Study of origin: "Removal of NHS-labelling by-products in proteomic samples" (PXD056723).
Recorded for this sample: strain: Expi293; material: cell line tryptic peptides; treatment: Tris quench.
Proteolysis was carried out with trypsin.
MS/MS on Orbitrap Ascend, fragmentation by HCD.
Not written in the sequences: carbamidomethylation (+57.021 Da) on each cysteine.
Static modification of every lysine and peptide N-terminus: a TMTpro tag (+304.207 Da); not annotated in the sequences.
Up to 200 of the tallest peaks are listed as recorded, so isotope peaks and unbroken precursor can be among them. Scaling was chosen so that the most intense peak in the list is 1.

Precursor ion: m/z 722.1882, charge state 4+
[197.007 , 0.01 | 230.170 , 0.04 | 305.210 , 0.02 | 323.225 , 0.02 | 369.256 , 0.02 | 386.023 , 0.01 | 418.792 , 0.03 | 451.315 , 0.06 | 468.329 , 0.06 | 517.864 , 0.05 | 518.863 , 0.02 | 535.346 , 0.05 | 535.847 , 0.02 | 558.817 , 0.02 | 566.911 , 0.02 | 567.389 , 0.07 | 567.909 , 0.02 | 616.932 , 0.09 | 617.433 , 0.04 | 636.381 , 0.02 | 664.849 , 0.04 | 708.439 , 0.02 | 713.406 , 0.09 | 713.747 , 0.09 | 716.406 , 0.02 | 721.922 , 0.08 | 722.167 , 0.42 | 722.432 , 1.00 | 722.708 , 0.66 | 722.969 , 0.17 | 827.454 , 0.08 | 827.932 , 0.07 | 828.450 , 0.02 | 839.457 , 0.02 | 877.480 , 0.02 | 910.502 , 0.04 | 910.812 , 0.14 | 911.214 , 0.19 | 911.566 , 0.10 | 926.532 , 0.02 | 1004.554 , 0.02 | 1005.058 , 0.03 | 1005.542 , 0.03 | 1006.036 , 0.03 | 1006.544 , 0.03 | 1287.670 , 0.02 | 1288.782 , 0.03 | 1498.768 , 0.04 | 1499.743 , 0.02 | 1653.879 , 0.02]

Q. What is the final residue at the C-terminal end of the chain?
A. Lysine, i.e. K.

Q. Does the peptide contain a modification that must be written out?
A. No, none to report.

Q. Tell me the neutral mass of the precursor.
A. With 1.00728 as the proton mass, (m/z − 1.00728) × 4 = 2884.724 Da.

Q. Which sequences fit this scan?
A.
- KVVVVVPNEEDWKK: 99%

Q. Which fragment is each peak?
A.
713.406: y6-NH3(2+)
616.932: b6(2+)
827.454: y8(2+)
567.389: b5(2+)
468.329: b3(2+)
451.315: y1
535.346: y3(2+)
517.864: b4(2+)
617.433: b6(2+) 13C
418.792: b2(2+)
369.256: b1(2+)
1653.879: y8
305.210: cleaved tag
535.847: y3(2+) 13C
926.532: y10(2+)

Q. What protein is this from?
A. Heterogeneous nuclear ribonucleoprotein U-like protein 2 (HNRNPUL2, Q1KMD3, Homo sapiens), residues 558 to 571 (shared; other genes: 1).